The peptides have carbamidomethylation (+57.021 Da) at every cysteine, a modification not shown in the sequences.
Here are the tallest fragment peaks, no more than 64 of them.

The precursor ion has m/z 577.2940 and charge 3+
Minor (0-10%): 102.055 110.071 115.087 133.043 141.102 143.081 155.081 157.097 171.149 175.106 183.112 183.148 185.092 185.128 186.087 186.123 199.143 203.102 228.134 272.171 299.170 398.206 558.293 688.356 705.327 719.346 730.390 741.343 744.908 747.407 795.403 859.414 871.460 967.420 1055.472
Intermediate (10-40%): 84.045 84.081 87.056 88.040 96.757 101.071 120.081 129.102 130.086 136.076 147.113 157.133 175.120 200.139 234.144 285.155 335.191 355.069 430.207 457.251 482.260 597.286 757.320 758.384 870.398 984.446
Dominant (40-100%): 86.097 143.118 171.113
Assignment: IFRDPELPGM[+15.9949]TPGQR (confidence 90%)
Mods: oxidation on M10 | Formula: C75H120N22O23S | Calculated mass: 1728.8617 Da | Share of listed intensity explained: 32% | Cleavages seen: 6 of 14 | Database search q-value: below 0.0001 | Protein match: Acyl-CoA dehydrogenase family member 11 (TRIADDRAFT_22230, B3RRY6) | Location: 123-137 | Neutral mass: 1728.860 Da
Peak labels:
84.045  E-H2O immonium
86.097  L/I immonium
88.040  D immonium
101.071  Q immonium
102.055  E immonium
120.081  F immonium
175.120  y1
398.206  y8-CH4SO^2
430.207  y8^2
457.251  y4
558.293  y5
705.327  y6
730.390  a6
741.343  b6-NH3
758.384  b6
859.414  y8
871.460  b7
Likely co-fragmented peptide: VANLCDFTSK, charge 2, m/z 577.78; its peaks: y1 147.113, b2 171.113, y2 234.144, b3 285.155, y3 335.191, y4 482.260, y5 597.286, y6 757.320, y7 870.398, y8 984.446

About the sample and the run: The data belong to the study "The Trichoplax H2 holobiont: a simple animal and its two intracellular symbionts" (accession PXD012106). The biological source of the sample is Trichoplax sp. H2. Recorded for this sample: material: whole animals. The enzyme used for digestion was trypsin. The mass spectrometer used was Q Exactive, with HCD as the fragmentation method.